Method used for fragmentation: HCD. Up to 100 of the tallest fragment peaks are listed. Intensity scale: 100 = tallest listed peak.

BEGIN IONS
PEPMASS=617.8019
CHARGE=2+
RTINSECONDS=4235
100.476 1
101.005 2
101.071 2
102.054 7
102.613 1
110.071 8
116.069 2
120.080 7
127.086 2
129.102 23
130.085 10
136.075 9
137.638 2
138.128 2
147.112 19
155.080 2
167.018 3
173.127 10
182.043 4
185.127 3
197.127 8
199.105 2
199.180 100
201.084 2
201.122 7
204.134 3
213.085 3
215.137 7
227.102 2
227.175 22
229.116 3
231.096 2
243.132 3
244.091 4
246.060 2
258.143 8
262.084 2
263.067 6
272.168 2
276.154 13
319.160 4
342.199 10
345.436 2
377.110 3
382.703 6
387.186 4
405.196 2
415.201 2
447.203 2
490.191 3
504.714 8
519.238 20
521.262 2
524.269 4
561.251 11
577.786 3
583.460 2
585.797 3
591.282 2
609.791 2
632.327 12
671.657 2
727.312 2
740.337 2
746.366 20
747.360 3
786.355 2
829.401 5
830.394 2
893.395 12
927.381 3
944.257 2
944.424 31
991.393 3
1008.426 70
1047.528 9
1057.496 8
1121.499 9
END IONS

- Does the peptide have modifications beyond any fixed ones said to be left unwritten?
  Yes, it has oxidation on M4.

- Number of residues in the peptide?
  Residues: 10.

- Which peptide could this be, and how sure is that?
  LLDM[Oxidation]NLNEEK (confident)

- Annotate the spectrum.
  immonium E: 102.054
y1-H2O: 129.102
y1-NH3: 130.085
y1: 147.112
a2: 199.180
internal LD-CO: 201.122
b2: 227.175
internal LD: 229.116
internal NE: 244.091
y2-H2O: 258.143
internal M[Oxidation]N: 262.084
internal DM[Oxidation]: 263.067
y2: 276.154
b3: 342.199
internal DM[Oxidation]N: 377.110
y3-H2O: 387.186
y3: 405.196
y7-CH4SO++: 415.201
y7++: 447.203
internal LDM[Oxidation]N: 490.191
y8++: 504.714
y4: 519.238
y9++: 561.251
p-CH4SO++: 585.797
y5: 632.327
y6: 746.366
y7-CH4SO: 829.401
b7: 830.394
y7: 893.395
y8-CH4SO: 944.424
y8-NH3: 991.393
y8: 1008.426
y9: 1121.499

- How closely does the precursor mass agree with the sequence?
  Referenced to the computed m/z of 617.8028, the error is -1.5 ppm.

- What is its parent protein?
  Protein diaphanous homolog 1 (DIAPH1, O60610), residues 100 to 109.

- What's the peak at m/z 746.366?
  Ion y6 is the peak at m/z 746.366: the last 6 residues (NLNEEK), charge 1+.